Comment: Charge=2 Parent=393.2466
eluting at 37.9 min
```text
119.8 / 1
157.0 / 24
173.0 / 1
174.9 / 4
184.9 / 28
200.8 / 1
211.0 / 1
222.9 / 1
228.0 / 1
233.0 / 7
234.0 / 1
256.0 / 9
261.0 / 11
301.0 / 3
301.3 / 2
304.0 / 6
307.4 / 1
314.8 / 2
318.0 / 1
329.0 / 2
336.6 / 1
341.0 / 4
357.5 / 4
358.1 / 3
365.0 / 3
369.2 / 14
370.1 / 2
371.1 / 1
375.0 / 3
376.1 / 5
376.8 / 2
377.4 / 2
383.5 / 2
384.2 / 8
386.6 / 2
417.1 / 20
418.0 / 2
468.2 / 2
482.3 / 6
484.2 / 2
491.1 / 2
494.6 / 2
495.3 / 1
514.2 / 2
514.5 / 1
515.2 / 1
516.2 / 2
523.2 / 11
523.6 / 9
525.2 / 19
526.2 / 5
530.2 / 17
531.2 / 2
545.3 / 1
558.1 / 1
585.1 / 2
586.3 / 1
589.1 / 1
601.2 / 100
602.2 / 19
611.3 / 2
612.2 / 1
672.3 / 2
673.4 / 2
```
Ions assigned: 174.9 [y1], 304.0 [y2], 417.1 [y3], 530.2 [y4], 601.2 [y5], 301.0 [y5^2+], 357.5 [y6^2+], 184.9 [b2], 256.0 [b3], 369.2 [b4], 482.3 [b5], 341.0 [a4], 157.0 [a2 or y1-H2O], 384.2 [p-H2O^2+], 370.1 [b4 isotope], 418.0 [y3 isotope], 531.2 [y4 isotope], 602.2 [y5 isotope]
Peptide: AIALIER - 50%; alternatively IAALLER - 20%
Precursor neutral mass: 784.479 Da

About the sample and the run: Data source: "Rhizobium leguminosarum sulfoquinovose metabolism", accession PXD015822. Sample organism: Rhizobium cf. leguminosarum. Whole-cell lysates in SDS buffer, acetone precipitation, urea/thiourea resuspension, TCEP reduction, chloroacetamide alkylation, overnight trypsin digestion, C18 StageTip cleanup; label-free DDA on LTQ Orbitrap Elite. Sample conditions: material: whole cell lysate; treatment: sulfoquinovose. Digestion was done with trypsin. The mass spectrometer used was LTQ Orbitrap Elite, with CID as the fragmentation method. Fragment masses are of low resolution, good to about 0.5 m/z.